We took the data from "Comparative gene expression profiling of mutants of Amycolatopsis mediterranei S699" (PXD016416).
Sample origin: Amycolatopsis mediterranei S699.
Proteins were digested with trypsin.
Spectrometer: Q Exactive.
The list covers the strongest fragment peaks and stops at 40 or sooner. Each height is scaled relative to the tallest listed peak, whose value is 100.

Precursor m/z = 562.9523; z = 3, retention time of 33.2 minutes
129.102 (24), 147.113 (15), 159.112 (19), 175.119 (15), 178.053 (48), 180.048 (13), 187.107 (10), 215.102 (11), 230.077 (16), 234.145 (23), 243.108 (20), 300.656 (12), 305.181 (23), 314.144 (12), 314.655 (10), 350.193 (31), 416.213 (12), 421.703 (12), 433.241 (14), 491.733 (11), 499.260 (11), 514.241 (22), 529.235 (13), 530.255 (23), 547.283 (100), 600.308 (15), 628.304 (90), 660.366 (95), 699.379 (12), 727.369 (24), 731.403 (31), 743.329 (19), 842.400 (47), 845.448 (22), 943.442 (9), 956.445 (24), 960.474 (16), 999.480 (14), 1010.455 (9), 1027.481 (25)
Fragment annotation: 129.102: y1-H2O, 147.113: y1, 187.107: a2, 215.102: b2, 230.077: int DN, 234.145: y2, 243.108: int NQ, 305.181: y3, 314.144: int NQA, 314.655: b5^2, 416.213: y4-NH3, 421.703: b7^2, 433.241: y4, 499.260: b4, 514.241: b9^2, 529.235: int DRQE, 530.255: y5-NH3, 547.283: y5, 600.308: a5, 628.304: b5, 660.366: y6, 699.379: a6, 727.369: b6, 731.403: y7, 842.400: b7, 845.448: y8, 943.442: y9-NH3, 956.445: b8, 960.474: y9, 999.480: a9, 1010.455: b9-NH3, 1027.481: b9
Proposed sequence: VDRQEVDNALNQASK
Confidence: 99%
Formula: C68H115N23O27 | Share of listed intensity explained: 83% | Bonds covered: 12 of 14 | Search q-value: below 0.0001 | Source protein: Nucleotide-binding protein RAM_02965 (RAM_02965, A0A9R0NR51) | Location: 12-26 | Neutral mass: 1685.835 Da